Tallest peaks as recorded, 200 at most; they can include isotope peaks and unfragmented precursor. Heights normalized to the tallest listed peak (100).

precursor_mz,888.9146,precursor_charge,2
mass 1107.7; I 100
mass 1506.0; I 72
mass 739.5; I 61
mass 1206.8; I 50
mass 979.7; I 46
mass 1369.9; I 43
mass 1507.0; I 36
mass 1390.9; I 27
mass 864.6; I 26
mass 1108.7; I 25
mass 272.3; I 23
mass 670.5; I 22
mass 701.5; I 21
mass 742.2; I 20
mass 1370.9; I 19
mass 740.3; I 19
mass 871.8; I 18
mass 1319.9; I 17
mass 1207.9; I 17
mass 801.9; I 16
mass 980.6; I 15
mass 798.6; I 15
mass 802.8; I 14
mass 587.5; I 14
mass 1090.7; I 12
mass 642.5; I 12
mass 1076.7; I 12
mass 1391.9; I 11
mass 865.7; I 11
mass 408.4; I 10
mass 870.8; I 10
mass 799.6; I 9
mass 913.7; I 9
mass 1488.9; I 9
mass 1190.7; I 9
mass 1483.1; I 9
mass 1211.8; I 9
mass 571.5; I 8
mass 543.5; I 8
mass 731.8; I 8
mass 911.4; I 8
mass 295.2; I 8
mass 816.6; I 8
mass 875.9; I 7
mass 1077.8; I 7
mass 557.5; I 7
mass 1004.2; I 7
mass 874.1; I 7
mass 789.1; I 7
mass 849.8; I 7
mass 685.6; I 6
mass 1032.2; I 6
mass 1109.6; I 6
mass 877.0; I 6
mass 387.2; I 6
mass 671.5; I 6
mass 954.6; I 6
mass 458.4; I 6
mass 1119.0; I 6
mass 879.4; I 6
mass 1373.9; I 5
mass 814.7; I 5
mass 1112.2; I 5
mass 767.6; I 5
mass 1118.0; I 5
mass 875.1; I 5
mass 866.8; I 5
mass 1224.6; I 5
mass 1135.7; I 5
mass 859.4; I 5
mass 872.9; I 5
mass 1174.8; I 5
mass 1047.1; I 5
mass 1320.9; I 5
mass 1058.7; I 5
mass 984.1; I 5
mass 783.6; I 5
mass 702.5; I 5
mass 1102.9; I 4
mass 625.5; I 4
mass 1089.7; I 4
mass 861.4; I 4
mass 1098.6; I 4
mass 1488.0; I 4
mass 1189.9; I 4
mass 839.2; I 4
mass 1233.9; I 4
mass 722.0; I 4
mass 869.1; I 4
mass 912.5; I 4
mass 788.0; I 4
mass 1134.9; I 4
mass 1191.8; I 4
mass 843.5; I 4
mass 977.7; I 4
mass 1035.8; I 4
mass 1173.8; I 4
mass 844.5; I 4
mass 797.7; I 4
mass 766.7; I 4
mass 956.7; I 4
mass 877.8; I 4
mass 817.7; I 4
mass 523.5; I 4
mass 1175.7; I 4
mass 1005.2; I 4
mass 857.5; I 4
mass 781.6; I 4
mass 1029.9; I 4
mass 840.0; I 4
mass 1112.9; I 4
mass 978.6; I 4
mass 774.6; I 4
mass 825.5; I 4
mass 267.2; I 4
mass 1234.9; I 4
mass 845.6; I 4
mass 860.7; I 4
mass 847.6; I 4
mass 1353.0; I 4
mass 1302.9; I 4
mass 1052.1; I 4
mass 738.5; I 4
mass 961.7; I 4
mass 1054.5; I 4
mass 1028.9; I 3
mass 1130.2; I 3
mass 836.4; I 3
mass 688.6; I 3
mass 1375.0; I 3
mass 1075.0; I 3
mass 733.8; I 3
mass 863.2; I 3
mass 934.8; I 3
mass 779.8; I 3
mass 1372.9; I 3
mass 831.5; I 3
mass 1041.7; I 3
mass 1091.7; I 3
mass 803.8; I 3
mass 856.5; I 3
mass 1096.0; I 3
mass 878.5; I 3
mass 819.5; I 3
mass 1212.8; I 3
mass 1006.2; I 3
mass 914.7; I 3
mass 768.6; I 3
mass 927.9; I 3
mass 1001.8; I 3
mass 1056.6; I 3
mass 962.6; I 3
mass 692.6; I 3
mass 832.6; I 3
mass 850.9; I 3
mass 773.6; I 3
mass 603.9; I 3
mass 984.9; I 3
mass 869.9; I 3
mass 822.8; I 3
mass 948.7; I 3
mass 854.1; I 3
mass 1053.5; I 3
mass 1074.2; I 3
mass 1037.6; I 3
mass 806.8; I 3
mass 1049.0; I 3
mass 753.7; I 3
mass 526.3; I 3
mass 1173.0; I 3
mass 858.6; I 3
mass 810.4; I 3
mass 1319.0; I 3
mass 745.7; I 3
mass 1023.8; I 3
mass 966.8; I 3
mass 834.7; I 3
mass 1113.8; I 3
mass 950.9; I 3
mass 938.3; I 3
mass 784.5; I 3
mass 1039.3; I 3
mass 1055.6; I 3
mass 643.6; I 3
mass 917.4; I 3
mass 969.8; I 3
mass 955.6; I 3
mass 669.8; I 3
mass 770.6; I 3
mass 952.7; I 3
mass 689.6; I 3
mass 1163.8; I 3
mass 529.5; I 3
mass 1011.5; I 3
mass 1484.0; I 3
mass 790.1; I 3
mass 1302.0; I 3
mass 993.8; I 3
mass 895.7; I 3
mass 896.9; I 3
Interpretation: FFIYVQDYNEADPR (confidence 99%)
Precursor mass error: -0.5 ppm | Intensity explained: 52% | Cleavages seen: 11 of 13 | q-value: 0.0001 | Order taken from the database: P13-R14
Matched peaks:
| m/z | ion |
|---|---|
| 1107.7 | y9 |
| 1506.0 | b12 |
| 1206.8 | y10 |
| 979.7 | y8 |
| 1369.9 | y11 |
| 1507.0 | b12 13C |
| 1390.9 | b11 |
| 864.6 | y7 |
| 1108.7 | y9 13C |
| 272.3 | y2 |
| 670.5 | b5 |
| 701.5 | y6 |
| 742.2 | y12++ |
| 1370.9 | y11 13C |
| 1319.9 | b10 |
| 1207.9 | y10 13C |
| 980.6 | y8 13C |
| 798.6 | b6 |
| 587.5 | y5 |
| 1090.7 | y9-NH3 |
| 642.5 | a5 |
| 1076.7 | b8 |
| 1391.9 | b11 13C |
| 865.7 | y7 13C |
| 408.4 | b3 |
| 799.6 | b6 13C |
| 913.7 | b7 |
| 1488.9 | b12-NH3 |
| 1190.7 | b9 |
| 1483.1 | y12 |
| 571.5 | b4 |
| 543.5 | a4 |
| 1077.8 | b8 13C |
| 671.5 | b5 13C |
| 1320.9 | b10 13C |
| 1058.7 | b8-H2O |
| 702.5 | y6 13C |
| 1191.8 | b9 13C |
| 781.6 | b6-NH3 |
| 847.6 | y7-NH3 |
| 1091.7 | y9-NH3 13C |
| 914.7 | b7 13C |
| 770.6 | a6 |
| 1484.0 | y12 13C |
| 895.7 | b7-H2O |

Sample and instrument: Organism of origin: Selaginella moellendorffii. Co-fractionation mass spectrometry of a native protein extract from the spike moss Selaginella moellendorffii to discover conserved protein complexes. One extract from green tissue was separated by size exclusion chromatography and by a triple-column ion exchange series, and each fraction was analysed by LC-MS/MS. Sample conditions: run type: fraction series; material: green tissue; extract: native protein extract, size exclusion chromatography; fraction: SEC fraction 26. The peptides come from proteins digested with trypsin. Analysis was carried out on Orbitrap Fusion Lumos. MS2 resolution: low (0.5 m/z tolerance).